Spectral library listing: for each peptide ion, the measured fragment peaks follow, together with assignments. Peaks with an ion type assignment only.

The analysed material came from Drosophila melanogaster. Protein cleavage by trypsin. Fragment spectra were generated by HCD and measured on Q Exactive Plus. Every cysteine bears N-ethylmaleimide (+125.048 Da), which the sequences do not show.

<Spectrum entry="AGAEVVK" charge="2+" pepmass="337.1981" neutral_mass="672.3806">
<mz>72.082 84.045 84.082 101.072 102.055 129.066 129.103 130.087 147.113 200.103 201.087 246.182 258.109 273.169 300.156 345.250 357.177 456.283 474.293 545.330 602.351</mz>
<rel>30 7 18 51 8 100 23 14 37 14 12 34 10 8 11 20 20 8 25 50 95</rel>
<label>"imm V" "imm E-H2O" "imm K-NH3" "a2" "imm E" "b2" "y1-H2O" "y1-NH3" "y1" "b3" "int(AE)" "y2" "int(GAE)" "y5^2+" "int(AEV)" "y3" "int(GAEV)" "y4-H2O" "y4" "y5" "y6"</label>
</Spectrum>
Probability: 99%

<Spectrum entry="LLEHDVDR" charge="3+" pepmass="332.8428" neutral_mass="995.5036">
<mz>72.082 84.045 86.097 110.072 175.119 199.181 215.139 243.134 249.099 267.109 290.146 321.154 376.670 380.193 385.675 389.214 442.217 504.242 641.301 770.341</mz>
<rel>25 3 100 12 11 10 7 3 5 3 3 42 24 2 10 6 30 15 9 2</rel>
<label>"imm V" "imm E-H2O" "imm L/I" "imm H" "y1" "a2" "int(LE-CO)" "int(LE)" "int(EH-H2O)" "int(EH)" "y2" "y5^2+" "y6-H2O^2+" "int(LEH)" "y6^2+" "y3" "y7^2+" "y4" "y5" "y6"</label>
</Spectrum>
Probability: 99%

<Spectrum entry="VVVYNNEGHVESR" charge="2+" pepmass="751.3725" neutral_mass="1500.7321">
<mz>136.076 171.149 175.119 199.144 262.151 298.213 362.207 377.182 391.194 490.263 521.240 594.256 602.771 627.322 643.792 652.306 684.343 701.841 742.374 742.864 813.386 927.427 1012.486 1041.471 1187.503 1204.536 1240.594 1303.605</mz>
<rel>10 56 9 100 33 40 6 6 22 19 18 9 56 10 16 77 31 15 6 21 14 25 6 47 8 64 8 32</rel>
<label>"imm Y" "a2" "y1" "b2" "y2" "b3" "int(VVY)" "int(VYN)" "y3" "y4" "y9^2+" "y10-NH3^2+" "y10^2+" "y5" "y11-NH3^2+" "y11^2+" "y6" "y12^2+" "precursor-H2O^2+" "precursor-NH3^2+" "y7" "y8" "b9" "y9" "y10-NH3" "y10" "b11" "y11"</label>
</Spectrum>
Probability: 99%

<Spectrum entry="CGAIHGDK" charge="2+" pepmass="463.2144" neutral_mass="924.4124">
<mz>84.082 86.097 110.072 129.102 130.087 147.113 286.086 319.161 357.123 454.208 456.221 569.304 640.345</mz>
<rel>100 51 46 32 11 32 14 45 28 9 36 13 10</rel>
<label>"imm K-NH3" "imm L/I" "imm H" "y1-H2O" "y1-NH3" "y1" "b2" "y3" "b3" "precursor-H2O^2+" "y4" "y5" "y6"</label>
</Spectrum>
Probability: 99%